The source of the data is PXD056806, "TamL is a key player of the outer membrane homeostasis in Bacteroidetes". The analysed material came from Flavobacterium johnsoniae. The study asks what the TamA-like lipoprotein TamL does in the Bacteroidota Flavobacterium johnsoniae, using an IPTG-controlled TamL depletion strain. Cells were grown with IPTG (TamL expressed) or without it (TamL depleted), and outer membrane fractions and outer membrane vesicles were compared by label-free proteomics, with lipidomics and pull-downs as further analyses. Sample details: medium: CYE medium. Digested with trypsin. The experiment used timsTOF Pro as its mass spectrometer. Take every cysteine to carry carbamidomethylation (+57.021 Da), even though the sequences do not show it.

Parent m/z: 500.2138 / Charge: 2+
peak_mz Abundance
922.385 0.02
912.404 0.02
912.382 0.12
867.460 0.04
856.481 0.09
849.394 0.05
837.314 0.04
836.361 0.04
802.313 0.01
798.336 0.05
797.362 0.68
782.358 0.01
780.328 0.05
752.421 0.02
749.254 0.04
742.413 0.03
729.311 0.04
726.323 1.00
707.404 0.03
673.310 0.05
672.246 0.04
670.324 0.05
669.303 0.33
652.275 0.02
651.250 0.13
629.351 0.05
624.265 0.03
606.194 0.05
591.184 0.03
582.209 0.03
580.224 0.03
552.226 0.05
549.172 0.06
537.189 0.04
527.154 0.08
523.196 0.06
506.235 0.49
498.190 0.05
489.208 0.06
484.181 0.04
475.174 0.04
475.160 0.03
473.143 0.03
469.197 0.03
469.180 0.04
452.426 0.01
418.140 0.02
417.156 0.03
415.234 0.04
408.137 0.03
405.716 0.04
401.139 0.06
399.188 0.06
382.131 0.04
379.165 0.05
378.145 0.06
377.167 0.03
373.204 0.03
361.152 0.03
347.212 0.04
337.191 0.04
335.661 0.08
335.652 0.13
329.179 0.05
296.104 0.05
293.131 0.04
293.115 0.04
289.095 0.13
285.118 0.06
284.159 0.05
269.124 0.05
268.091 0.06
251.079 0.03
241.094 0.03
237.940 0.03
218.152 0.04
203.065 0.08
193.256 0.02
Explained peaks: y2 +AK = 218.152, y4 +CQ = 506.235, y5 +Y = 669.303, y6 +G = 726.323, y7 +A = 797.362, y7(2+) = 399.188, y8 +D = 912.382, b2 +SD = 203.065, y3-NH3 = 329.179, y4-NH3 = 489.208, y5-NH3 = 652.275, y7-NH3 = 780.328, internal-CQ = 289.095, internal-YCQA = 523.196
Putative peptide: SDAGYCQAK, probability 0.99
Modified residues: only the fixed ones
Chemical formula: C40H62N12O16S
Theoretical neutral mass: 998.4127 Da
Bonds covered: 6 of 8
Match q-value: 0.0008
Termini: one end was not made by the enzyme
Order taken from the database: C6-Q7, A8-K9